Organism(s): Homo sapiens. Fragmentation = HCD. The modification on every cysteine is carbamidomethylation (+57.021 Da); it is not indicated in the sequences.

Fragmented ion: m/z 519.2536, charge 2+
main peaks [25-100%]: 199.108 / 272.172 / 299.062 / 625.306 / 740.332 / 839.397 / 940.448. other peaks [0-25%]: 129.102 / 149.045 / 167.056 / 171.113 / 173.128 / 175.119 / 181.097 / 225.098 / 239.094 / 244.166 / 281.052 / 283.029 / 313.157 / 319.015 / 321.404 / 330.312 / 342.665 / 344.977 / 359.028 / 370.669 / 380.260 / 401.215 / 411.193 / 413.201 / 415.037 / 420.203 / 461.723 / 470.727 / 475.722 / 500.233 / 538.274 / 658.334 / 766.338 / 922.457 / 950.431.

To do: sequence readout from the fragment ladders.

The neutral mass is 1036.493 Da for the 2+ precursor at m/z 519.2536.

From the C-terminus, the y series, with water plus one proton (19.018) as its origin:
y1 175.119: +156.101 = R
y2 272.172: +97.053 = P
y3 401.215: +129.043 = E
y4 538.274: +137.059 = H
y5 625.306: +87.032 = S
y6 740.332: +115.026 = D
y7 839.397: +99.065 = V
y8 940.448: +101.051 = T
The last y ion falls 97.05 short of MH+, which corresponds to P

b ions: N-terminus first, starting mass one proton (1.007):
b2 199.108: +198.101 = perhaps P + T (order unknown)
b4 413.201: +214.093 = perhaps D + V (order unknown)
b5 500.233: +87.032 = S
b7 766.338: +266.105 = perhaps E + H (order unknown)
Taking water and the last b ion from MH+ leaves 253.15 = perhaps P + R (order unknown)

Match: PTVDSHEPR, calculated mass 1036.494 Da.

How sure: firm, 99%
Ion assignments:
171.113 → a2
175.119 → y1
181.097 → b2-H2O
199.108 → b2
225.098 → int(SH)
272.172 → y2
313.157 → y5²⁺
370.669 → y6²⁺
401.215 → y3
411.193 → y7-H2O²⁺
413.201 → b4
420.203 → y7²⁺
461.723 → y8-H2O²⁺
470.727 → y8²⁺
500.233 → b5
538.274 → y4
625.306 → y5
740.332 → y6
766.338 → b7
839.397 → y7
940.448 → y8